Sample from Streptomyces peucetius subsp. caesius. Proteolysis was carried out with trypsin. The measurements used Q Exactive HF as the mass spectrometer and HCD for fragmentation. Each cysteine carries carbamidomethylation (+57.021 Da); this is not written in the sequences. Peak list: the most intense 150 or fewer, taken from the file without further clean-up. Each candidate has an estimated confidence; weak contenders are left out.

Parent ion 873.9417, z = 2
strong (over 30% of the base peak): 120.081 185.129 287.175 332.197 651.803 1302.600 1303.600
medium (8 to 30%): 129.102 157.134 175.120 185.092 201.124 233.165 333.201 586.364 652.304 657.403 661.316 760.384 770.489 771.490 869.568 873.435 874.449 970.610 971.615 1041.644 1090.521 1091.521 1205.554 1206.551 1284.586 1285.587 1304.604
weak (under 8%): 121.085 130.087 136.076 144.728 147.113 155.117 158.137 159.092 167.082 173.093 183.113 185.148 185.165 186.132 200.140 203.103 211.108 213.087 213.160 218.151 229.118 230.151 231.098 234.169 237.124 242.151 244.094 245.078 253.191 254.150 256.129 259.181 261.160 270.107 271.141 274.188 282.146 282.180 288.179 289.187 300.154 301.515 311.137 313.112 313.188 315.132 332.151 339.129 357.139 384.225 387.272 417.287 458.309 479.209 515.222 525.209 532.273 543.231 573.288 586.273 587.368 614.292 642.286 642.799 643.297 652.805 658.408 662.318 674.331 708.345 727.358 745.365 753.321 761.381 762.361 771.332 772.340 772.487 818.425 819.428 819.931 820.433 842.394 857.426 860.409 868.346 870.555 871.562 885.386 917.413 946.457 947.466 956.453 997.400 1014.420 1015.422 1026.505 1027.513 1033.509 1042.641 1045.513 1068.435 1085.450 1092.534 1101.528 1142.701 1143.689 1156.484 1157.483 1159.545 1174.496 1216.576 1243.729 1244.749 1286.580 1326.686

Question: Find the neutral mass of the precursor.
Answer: Mass (neutral) 1745.869 Da, computed as (m/z − 1.00728) × 2.

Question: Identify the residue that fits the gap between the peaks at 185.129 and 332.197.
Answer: The interval measures 147.068 and matches phenylalanine (F), residue mass 147.068.

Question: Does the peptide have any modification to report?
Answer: Yes, record deamidation on N6.

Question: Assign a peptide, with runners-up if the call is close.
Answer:
1. ALFIPN(deam)GSWVENEAAK	very strong

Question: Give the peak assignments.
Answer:
  120.08 immonium F
  121.09 immonium F 13C
  129.10 y1-H2O
  130.09 y1-NH3
  147.11 y1
  157.13 a2
  158.14 a2 13C
  159.09 immonium W
  185.09 int(PN(deam)-CO)
  185.13 b2
  186.13 b2 13C
  200.14 y2-H2O
  201.12 y2-NH3
  211.11 int(VE-H2O)
  213.09 int(PN(deam))
  218.15 y2
  229.12 int(VE)
  233.17 int(LF-CO)
  234.17 int(LF-CO) 13C
  244.09 int(EN)
  261.16 int(LF)
  270.11 int(PN(deam)G)
  289.19 y3
  315.13 int(NEA)
  332.20 b3
  333.20 b3 13C
  357.14 int(PN(deam)GS)
  532.27 y5
  642.29 int(PN(deam)GSWV)
  642.80 y12-H2O 2+
  651.80 y12 2+
  652.30 y12 2+ 13C
  652.81 y12 2+ 13C2
  661.32 y6
  662.32 y6 13C
  708.35 y13 2+
  760.38 y7
  761.38 y7 13C
  946.46 y8
  947.47 y8 13C
  1090.52 y10
  1091.52 y10 13C
  1205.55 y11
  1206.55 y11 13C
  1284.59 y12-H2O
  1285.59 y12-H2O 13C
  1286.58 y12-H2O 13C2
  1302.60 y12
  1303.60 y12 13C
  1304.60 y12 13C2

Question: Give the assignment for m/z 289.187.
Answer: m/z 289.187, ion y3, the last 3 residues (AAK), charge 1+.

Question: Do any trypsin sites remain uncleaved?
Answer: No missed sites.

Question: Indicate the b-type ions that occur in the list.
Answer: b2 and b3.

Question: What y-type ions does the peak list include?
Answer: y1, y2, y3, y5, y6, y7, y8, y10, y11, y12 and y13.